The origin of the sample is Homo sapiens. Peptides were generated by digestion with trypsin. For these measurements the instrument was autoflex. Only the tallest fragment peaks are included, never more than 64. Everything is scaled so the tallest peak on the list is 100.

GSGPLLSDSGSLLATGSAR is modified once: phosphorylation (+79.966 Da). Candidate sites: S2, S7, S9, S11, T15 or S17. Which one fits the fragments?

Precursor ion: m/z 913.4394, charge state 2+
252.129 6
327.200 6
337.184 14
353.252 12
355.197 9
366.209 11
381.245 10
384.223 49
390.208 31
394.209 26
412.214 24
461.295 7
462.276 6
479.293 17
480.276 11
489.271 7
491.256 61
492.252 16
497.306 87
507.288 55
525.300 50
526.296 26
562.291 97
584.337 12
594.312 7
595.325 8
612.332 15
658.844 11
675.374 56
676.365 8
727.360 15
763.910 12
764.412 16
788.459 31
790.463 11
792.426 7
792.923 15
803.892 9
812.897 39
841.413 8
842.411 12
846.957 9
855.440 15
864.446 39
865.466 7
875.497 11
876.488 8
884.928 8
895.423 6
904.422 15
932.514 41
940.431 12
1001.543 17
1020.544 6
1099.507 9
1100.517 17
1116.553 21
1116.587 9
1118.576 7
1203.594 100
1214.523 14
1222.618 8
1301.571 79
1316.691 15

The fragment evidence, b7 at 612.332, b8 at 727.360 and y12 at 1214.523, agrees with S9 but not with S7. Placement on S9 fits y9 at 875.497 and y10 at 932.514; placement on S11 does not. Looking at y5 at 491.256, y6 at 562.291 and y7 at 675.374, the match is with S9, not with T15. The modification is assigned to S9: GSGPLLSDS[Phospho]GSLLATGSAR.

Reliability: 0.99
Explained peaks: 355.197 -> int. SGPL, 381.245 -> int. GPLL, 384.223 -> a5, 390.208 -> y4, 394.209 -> b5-H2O, 412.214 -> b5, 491.256 -> y5, 497.306 -> a6, 507.288 -> b6-H2O, 525.300 -> b6, 562.291 -> y6, 584.337 -> a7, 612.332 -> b7, 658.844 -> y14-H3PO4++, 675.374 -> y7, 727.360 -> b8, 763.910 -> y16-H3PO4++, 764.412 -> y16-H3PO4++ iso1, 788.459 -> y8, 792.426 -> y17-H3PO4++, 803.892 -> y16-H2O++, 812.897 -> y16++, 841.413 -> y17++, 864.446 -> prec-H3PO4++, 875.497 -> y9, 884.928 -> y18++, 904.422 -> prec-H2O++, 932.514 -> y10, 940.431 -> b11-H3PO4, 1001.543 -> y11-H3PO4, 1099.507 -> y11, 1116.553 -> y12-H3PO4, 1203.594 -> y13-H3PO4, 1214.523 -> y12, 1301.571 -> y13, 1316.691 -> y14-H3PO4